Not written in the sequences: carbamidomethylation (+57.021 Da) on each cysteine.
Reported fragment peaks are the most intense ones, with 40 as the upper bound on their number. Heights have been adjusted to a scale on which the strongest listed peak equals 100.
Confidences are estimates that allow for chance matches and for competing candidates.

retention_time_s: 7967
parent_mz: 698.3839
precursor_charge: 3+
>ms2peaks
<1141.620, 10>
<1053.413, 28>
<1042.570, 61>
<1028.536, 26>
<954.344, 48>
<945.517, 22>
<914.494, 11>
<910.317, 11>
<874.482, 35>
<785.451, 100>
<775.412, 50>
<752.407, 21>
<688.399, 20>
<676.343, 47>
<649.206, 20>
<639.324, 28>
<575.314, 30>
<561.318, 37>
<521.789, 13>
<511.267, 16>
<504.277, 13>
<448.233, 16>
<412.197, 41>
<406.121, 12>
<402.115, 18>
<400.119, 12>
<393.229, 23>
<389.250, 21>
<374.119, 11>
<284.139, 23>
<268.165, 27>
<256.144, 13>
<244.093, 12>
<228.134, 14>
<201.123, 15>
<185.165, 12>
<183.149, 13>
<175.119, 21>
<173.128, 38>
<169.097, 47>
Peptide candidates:
1. TVPWQVGAILNEPLADTLR - secure
Modified residues: none
Molecular formula: C95H153N25O28
Calculated monoisotopic mass: 2092.1317 Da
Share of listed intensity explained: 41%
Bonds covered: 10 of 18
Neutral mass: 2092.130 Da
Fragment matches: 785.451 is y7, 412.197 is int. PWQ, 173.128 is a2, 575.314 is y5, 639.324 is int. PWQVGA, 1028.536 is y9, 393.229 is y7²⁺, 389.250 is y3, 175.119 is y1, 688.399 is y6, 511.267 is int. VPWQ, 201.123 is b2, 228.134 is int. VGA, 504.277 is y4, 914.494 is y8, 1141.620 is y10

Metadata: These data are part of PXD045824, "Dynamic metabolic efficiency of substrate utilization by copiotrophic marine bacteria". The study covers Alteromonas macleodii and Ruegeria pomeroyi DSS-3. The sample: strain: DSS-3; material: cells; medium: acetate. enzyme=trypsin. Instrument: Orbitrap Fusion.